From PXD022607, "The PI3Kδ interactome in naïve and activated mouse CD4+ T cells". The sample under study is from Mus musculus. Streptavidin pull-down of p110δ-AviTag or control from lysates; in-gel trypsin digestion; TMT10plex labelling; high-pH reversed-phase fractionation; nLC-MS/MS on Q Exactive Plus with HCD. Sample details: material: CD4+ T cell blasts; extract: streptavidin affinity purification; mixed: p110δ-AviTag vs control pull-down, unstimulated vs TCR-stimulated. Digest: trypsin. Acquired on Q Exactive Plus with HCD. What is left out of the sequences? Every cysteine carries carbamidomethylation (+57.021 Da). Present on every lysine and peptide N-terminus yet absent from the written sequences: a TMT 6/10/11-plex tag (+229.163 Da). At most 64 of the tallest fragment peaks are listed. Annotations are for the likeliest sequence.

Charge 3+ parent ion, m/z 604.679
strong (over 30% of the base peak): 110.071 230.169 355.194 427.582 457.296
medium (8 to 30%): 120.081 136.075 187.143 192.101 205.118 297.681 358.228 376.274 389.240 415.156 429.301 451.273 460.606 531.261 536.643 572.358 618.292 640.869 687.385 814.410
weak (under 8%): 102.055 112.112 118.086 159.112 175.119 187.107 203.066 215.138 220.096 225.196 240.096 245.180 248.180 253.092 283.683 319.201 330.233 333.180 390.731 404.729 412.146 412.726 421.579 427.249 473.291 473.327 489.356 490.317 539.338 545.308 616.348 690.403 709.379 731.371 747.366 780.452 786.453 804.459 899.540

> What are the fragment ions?
110.071 (imm(H)); 118.086 (y1); 187.107 (y2-H2O); 205.118 (y2); 230.169 (cleaved tag); 297.681 (b4 2+); 330.233 (a2); 355.194 (b5 2+); 358.228 (b2); 404.729 (b6 2+); 429.301 (a3); 457.296 (b3); 572.358 (DVK internal); 640.869 (b8 2+); 687.385 (DVKD internal); 690.403 (b9 2+); 709.379 (b5); 804.459 (b11 2+)

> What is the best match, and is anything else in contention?
GAVHDVKDVLDSV
Chance of being right: 0.99

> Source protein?
Dermcidin (DCD, P81605, Homo sapiens), residues 97 to 109.

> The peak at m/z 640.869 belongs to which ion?
m/z 640.869 is assigned as b8 2+, that is, the first 8 residues (GAVHDVKD), charge 2+.